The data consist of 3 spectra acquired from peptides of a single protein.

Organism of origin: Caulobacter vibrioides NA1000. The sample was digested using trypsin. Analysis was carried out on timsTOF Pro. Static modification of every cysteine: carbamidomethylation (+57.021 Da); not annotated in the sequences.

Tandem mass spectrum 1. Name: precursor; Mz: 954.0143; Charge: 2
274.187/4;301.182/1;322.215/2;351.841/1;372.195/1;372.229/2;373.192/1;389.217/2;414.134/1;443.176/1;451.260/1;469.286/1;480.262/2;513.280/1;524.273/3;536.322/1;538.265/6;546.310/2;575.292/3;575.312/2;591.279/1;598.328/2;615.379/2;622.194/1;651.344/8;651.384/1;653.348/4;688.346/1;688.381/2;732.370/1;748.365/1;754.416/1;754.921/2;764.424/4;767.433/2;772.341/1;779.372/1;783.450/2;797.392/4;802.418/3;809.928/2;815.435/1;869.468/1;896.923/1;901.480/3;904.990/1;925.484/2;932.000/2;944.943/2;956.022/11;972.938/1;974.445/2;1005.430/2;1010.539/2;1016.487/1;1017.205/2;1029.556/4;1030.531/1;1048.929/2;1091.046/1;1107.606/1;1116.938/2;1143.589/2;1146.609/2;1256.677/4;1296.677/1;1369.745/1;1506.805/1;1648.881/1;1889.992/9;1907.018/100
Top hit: ATVEHLLNQVNLWDVR
Estimated probability: 0.99
Interpreted peaks:
- 274.187: y2+
- 389.217: y3+
- 538.265: b5+
- 575.292: y4+
- 651.344: b6+
- 688.381: y5+
- 764.424: b7+
- 802.418: y6+
- 809.928: y13-NH3++
- 901.480: y7+
- 1029.556: y8+
- 1143.589: y9+
- 1256.677: y10+
- 1369.745: y11+
- 1506.805: y12+
- 1907.018: parent+

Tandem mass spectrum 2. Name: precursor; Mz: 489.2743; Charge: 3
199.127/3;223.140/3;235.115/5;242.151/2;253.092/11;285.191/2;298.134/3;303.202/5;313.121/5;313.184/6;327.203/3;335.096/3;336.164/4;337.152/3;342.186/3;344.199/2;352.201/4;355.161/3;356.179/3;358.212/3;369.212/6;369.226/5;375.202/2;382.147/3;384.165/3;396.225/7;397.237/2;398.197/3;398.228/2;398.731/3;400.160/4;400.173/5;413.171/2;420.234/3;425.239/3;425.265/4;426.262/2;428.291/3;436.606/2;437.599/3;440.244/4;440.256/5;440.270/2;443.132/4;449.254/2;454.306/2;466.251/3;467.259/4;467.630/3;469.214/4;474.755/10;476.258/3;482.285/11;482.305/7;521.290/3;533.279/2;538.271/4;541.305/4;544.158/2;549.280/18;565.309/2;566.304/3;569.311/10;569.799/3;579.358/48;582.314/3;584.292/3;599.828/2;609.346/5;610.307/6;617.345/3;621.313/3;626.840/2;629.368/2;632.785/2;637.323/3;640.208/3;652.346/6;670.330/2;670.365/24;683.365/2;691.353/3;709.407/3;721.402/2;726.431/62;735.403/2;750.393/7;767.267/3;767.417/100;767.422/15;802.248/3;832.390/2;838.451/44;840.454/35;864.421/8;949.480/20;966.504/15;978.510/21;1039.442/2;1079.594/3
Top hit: TIATLQAPTSGHIR
Estimated probability: 0.99
Interpreted peaks:
- 369.212: b4-H2O+
- 375.202: y7-H2O++
- 425.265: y3+
- 474.755: y9-H2O++
- 482.285: y4+
- 482.305: b5-H2O+
- 569.311: y5+
- 582.314: y11-NH3++
- 617.345: y12-H2O++
- 652.346: y6-H2O+
- 670.365: y6+
- 750.393: y7-NH3+
- 767.417: y7+
- 838.451: y8+
- 949.480: y9-NH3+
- 966.504: y9+
- 1079.594: y10+
Likely also present: HDFPLPPR/2 at m/z 489.76, with b2+ 253.092, y3+ 369.226, b3+ 400.160, y5+ 579.358, y6+ 726.431

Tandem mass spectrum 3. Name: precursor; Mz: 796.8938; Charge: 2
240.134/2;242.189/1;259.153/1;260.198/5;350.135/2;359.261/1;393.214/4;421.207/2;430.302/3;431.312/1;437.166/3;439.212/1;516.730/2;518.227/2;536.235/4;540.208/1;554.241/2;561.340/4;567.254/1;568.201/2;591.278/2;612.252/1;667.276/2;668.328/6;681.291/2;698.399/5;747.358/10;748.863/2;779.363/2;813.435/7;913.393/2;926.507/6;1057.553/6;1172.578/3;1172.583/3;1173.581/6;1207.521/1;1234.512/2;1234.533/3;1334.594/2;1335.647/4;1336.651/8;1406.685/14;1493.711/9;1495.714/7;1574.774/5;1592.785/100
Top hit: VSAYDMLDHMAVLK
Estimated probability: 0.99
Interpreted peaks:
- 240.134: b3-H2O+
- 260.198: y2+
- 350.135: int AYD
- 359.261: y3+
- 393.214: a4+
- 421.207: b4+
- 430.302: y4+
- 437.166: int SAYD
- 439.212: int HMAV
- 516.730: b9++
- 518.227: b5-H2O+
- 536.235: b5+
- 561.340: y5+
- 667.276: b6+
- 668.328: y11++
- 698.399: y6+
- 747.358: y13++
- 813.435: y7+
- 926.507: y8+
- 1057.553: y9+
- 1172.578: y10+
- 1234.533: b11+
- 1335.647: y11+
- 1406.685: y12+
- 1493.711: y13+
- 1592.785: parent+

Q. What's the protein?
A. ABC transporter ATP-binding protein (CCNA_03681, A0A0H3CDR3).

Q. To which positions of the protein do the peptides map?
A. TIATLQAPTSGHIR (46-59), VSAYDMLDHMAVLK (89-102), ATVEHLLNQVNLWDVR (112-127).

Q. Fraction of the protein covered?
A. Sequence coverage is 15% (44 of 294 residues).